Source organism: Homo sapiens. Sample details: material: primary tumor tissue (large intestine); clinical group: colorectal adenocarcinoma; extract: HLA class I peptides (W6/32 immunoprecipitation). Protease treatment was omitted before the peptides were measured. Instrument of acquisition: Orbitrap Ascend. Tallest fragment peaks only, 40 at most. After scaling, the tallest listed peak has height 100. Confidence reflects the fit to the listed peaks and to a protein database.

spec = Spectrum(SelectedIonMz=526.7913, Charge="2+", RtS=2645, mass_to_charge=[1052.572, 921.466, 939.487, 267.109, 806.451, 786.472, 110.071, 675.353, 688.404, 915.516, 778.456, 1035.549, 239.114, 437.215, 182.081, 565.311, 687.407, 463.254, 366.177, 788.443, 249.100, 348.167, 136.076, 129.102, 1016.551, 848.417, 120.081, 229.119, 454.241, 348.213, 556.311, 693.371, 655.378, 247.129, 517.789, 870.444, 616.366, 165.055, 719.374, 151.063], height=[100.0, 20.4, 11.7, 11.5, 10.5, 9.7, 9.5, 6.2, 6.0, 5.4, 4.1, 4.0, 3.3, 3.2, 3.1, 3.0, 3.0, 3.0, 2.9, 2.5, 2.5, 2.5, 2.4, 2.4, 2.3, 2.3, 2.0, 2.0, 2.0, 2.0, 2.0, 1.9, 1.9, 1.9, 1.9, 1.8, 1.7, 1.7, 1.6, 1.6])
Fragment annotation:
110.071 H immonium
229.119 y2-H2O
239.114 a2
247.129 y2
249.100 b2-H2O
267.109 b2
348.167 b3-H2O
366.177 b3
437.215 b4
517.789 prec-H2O^2
565.311 b5
616.366 y5
675.353 b6-H2O
687.407 y6
693.371 b6
778.456 a7
786.472 y7
788.443 b7-H2O
806.451 b7
915.516 y8
1052.572 prec
Peptide call: HEVAKQLDL, 0.99
Matched intensity: 72%; From protein: Constitutive coactivator of PPAR-gamma-like protein 1 (FAM120A, Q9NZB2); Residues: 220-228; Taxon: Homo sapiens